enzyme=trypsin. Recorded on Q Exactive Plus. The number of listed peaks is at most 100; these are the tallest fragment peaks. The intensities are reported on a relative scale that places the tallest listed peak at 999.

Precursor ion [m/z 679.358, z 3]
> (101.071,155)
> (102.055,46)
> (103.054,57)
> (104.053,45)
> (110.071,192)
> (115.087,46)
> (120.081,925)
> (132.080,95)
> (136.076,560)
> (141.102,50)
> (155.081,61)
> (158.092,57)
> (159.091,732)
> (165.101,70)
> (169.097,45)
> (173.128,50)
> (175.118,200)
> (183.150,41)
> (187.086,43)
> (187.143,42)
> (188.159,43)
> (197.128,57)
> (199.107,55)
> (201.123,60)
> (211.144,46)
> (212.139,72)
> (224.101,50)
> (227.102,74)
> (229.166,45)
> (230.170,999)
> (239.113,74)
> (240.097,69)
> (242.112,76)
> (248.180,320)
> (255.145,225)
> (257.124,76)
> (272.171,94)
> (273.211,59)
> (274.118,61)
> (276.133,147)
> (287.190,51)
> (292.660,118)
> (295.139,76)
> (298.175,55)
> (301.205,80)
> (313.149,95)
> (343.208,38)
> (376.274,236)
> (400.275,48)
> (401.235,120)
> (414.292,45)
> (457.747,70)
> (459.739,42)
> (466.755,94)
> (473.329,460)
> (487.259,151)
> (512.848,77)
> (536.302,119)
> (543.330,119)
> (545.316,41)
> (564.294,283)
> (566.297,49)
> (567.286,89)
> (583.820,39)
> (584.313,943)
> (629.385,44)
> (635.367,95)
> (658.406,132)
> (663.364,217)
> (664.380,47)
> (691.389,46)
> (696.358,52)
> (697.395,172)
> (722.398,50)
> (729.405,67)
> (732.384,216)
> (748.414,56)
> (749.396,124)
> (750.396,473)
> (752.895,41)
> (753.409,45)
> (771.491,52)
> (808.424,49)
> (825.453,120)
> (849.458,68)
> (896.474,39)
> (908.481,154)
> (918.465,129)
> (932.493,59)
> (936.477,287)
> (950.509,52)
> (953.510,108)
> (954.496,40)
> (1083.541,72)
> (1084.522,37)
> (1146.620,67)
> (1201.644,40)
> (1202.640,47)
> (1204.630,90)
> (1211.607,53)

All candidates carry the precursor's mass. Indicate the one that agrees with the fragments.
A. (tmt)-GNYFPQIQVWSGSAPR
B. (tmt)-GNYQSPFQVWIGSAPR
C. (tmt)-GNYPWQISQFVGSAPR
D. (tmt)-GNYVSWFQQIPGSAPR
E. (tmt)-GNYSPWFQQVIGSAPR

Result: D, (tmt)-GNYVSWFQQIPGSAPR.

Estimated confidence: 0.99
Peak labels:
imm(Q): 101.07
imm(F): 120.08
imm(Y): 136.08
int(AP-CO): 141.10
int(PG): 155.08
y1-NH3: 158.09
imm(W): 159.09
int(AP): 169.10
y1: 175.12
int(IP-CO): 183.15
int(IP): 211.14
int(PGS-H2O): 224.10
whole tag: 230.17
int(PGS): 242.11
y2-NH3: 255.15
int(QQ): 257.12
y2: 272.17
int(SW): 274.12
int(FQ): 276.13
b1: 287.19
y6(2+): 292.66
int(PGSA): 313.15
y3: 343.21
b2: 401.24
y5: 487.26
a3: 536.30
b3: 564.29
y6-H2O: 566.30
y6-NH3: 567.29
y6: 584.31
a4: 635.37
b4: 663.36
y7: 697.40
a5: 722.40
b5-H2O: 732.38
b5: 750.40
y8-NH3: 808.42
y8: 825.45
a6: 908.48
b6-H2O: 918.47
b6: 936.48
y9: 953.51
b7: 1083.54
b8: 1211.61